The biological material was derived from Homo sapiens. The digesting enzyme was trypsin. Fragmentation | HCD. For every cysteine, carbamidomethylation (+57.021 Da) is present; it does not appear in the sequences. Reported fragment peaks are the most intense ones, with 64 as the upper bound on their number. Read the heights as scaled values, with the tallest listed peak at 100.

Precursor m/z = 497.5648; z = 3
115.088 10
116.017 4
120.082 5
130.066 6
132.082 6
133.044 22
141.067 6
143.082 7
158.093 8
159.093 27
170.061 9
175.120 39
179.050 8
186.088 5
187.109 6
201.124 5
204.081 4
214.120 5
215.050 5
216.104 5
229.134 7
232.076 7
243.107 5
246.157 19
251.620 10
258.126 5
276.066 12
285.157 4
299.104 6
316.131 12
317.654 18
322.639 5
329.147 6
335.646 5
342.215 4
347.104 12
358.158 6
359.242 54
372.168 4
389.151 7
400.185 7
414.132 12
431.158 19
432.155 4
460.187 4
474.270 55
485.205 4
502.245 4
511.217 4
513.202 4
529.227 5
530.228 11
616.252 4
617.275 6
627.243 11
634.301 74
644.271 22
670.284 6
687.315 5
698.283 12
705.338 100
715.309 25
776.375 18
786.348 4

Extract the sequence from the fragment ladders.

With a charge of 3+, the precursor at m/z 497.5648 amounts to 1489.673 Da as a neutral molecule.

y ions read from the C-terminal end; the starting point is water plus a proton (19.018):
y1 175.120: +156.102 = R
y2 246.157: +71.037 = A
y3 359.242: +113.085 = L/I
y4 474.270: +115.028 = D
y5 634.301: +160.031 = C(+57.02)
y6 705.338: +71.037 = A
y7 776.375: +71.037 = A
From the end of the y ladder to the whole peptide (MH+): 714.30 = a gap, not read here

b ions, from the N-terminus, starting at a proton (1.007):
b2 316.131: +315.124 = possibly E + W
b3 431.158: +115.027 = D
b4 530.228: +99.070 = V
b5 644.271: +114.043 = N
b6 715.309: +71.038 = A
b7 786.348: +71.039 = A

So far the sequence reads [315.124 Da]DVNAAACDLAR, with masses in place of the unread parts. L is written for L/I.

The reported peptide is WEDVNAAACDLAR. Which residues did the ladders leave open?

315.124 Da is WE, whose residues add up to 315.122.
Its calculated mass is 1489.662 Da, and the precursor gives 1489.673.

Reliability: very high, 99%
Peaks accounted for: {"705.338": "y6", "634.301": "y5", "474.270": "y4", "359.242": "y3", "175.120": "y1", "159.093": "immonium W", "715.309": "b6", "644.271": "b5", "133.044": "immonium C(cam)", "246.157": "y2", "431.158": "b3", "776.375": "y7", "317.654": "y5^2", "698.283": "b6-17", "276.066": "CD internal", "316.131": "b2", "347.104": "ACD internal", "530.228": "b4", "627.243": "b5-17", "115.088": "AA-28 internal", "158.093": "y1-17", "400.185": "DVNA internal", "389.151": "CDL internal", "232.076": "AC internal", "143.082": "AA internal", "229.134": "y2-17", "617.275": "y5-17", "329.147": "DVN internal", "687.315": "a6", "186.088": "NA internal", "214.120": "VN internal", "285.157": "VNA internal", "342.215": "y3-17", "786.348": "b7", "460.187": "ACDL internal", "204.081": "AC-28 internal"}